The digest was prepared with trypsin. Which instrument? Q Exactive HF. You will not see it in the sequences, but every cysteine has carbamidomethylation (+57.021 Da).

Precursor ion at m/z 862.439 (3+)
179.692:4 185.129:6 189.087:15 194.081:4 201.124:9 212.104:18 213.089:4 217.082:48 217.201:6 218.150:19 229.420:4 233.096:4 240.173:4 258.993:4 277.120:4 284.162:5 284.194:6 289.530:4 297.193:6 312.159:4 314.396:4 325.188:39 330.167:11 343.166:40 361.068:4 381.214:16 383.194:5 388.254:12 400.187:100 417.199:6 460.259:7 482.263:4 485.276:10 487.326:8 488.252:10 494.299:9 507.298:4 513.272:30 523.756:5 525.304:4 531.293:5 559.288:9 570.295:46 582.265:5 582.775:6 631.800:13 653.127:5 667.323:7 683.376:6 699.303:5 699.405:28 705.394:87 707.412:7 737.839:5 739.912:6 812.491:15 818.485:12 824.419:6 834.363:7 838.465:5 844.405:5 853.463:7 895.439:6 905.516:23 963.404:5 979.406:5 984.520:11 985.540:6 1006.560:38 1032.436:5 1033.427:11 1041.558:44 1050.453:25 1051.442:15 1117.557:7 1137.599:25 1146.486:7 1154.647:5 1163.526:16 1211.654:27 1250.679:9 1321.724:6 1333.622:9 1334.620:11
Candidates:
1. SELSGNFEDGIVALM[Oxidation]TSLPNLYAK - 0.90
Modified residues: oxidation on M15
Calculated mass: 2584.2731 Da
Explained intensity: 32%
Bond coverage: 11 of 23
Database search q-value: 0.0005
Peak identities: 189.087 = a_2; 201.124 = y_2-NH3; 217.082 = b_2; 218.150 = y_2; 312.159 = b_3-H2O; 325.188 = internal LPN; 330.167 = b_3; 381.214 = y_3; 417.199 = b_4; 488.252 = internal PNLY; 494.299 = y_4; 559.288 = internal PNLYA; 705.394 = y_6; 818.485 = y_7; 905.516 = y_8; 979.406 = b_9; 1006.560 = y_9